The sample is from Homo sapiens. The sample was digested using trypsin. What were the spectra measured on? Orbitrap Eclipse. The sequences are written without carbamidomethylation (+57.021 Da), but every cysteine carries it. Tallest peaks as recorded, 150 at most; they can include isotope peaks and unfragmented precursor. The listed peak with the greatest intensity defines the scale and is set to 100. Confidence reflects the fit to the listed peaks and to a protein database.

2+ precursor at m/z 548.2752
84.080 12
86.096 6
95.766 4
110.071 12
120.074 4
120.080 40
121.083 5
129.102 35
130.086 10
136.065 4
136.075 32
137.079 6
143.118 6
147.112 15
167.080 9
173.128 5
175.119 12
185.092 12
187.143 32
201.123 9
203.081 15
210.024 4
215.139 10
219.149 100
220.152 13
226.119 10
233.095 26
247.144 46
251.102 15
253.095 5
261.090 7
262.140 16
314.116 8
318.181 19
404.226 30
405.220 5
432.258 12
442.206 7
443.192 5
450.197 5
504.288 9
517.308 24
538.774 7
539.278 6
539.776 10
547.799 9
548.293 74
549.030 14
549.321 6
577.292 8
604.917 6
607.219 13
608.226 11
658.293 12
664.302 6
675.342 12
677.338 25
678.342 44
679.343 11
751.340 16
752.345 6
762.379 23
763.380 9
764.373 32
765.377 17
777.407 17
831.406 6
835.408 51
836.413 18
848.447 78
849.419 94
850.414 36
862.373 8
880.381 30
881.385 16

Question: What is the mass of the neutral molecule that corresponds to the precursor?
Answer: 1094.536 Da; that is (m/z − 1.00728) times 2.

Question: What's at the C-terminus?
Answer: R, arginine.

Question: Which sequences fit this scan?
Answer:
1. VFSSGADGTVR | 99%

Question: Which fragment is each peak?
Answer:
120.080  imm F
121.083  imm F isotope
175.119  y1
219.149  a2
220.152  a2 isotope
247.144  b2
432.258  y4
664.302  b7
675.342  y7
762.379  y8
763.380  y8 isotope
831.406  y9-H2O
849.419  y9